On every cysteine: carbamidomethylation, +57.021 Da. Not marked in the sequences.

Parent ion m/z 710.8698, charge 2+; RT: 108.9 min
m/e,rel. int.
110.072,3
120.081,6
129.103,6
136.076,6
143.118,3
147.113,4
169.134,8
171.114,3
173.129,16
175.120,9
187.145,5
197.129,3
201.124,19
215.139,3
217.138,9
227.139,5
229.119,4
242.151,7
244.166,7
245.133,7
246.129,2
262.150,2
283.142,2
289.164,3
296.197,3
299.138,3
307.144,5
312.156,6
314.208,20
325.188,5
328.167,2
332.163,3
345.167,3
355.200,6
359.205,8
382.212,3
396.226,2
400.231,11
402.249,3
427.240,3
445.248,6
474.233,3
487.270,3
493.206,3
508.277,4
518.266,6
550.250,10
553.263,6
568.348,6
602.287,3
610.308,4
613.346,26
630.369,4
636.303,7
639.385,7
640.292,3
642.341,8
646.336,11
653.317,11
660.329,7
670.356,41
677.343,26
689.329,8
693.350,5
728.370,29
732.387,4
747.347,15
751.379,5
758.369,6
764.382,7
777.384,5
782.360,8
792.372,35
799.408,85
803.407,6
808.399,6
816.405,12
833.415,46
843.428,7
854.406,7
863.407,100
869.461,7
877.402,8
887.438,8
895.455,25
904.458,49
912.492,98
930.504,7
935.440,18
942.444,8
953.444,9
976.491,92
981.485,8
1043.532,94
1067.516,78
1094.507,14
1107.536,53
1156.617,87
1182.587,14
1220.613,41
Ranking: {"TVLMLADQM[+15.9949]LNR": 0.99}
Formula: C59H105N17O19S2
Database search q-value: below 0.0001
Protein match: Casein kinase I (Q6QNM1)
Protein positions: 104-115
Organism: Toxoplasma gondii
Observed mass: 1419.725 Da
Labelled peaks:
173.129: a2
175.120: y1
201.124: b2
289.164: y2
296.197: b3-H2O
314.208: b3
402.249: y3
427.240: b4-H2O
445.248: b4
613.346: y5-CH4SO
677.343: y5
728.370: y6-CH4SO
792.372: y6
799.408: y7-CH4SO
863.407: y7
912.492: y8-CH4SO
976.491: y8
1043.532: y9-CH4SO
1107.536: y9
1156.617: y10-CH4SO
1220.613: y10

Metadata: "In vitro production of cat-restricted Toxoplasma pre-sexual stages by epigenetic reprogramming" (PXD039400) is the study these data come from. Species listed for the study: Homo sapiens and Toxoplasma gondii RH. Sample details: strain: RH AP2XII-1 mAID / AP2XI-2 mAID; material: infected human foreskin fibroblast cells; genotype: AP2XII-1 and AP2XI-2 conditional double knockdown (auxin-inducible degron); treatment: indole-3-acetic acid (AP2 depletion); time: 48 h; medium: DMEM with 10% fetal bovine serum. Proteins were proteolysed with trypsin. The data come from Q Exactive HF.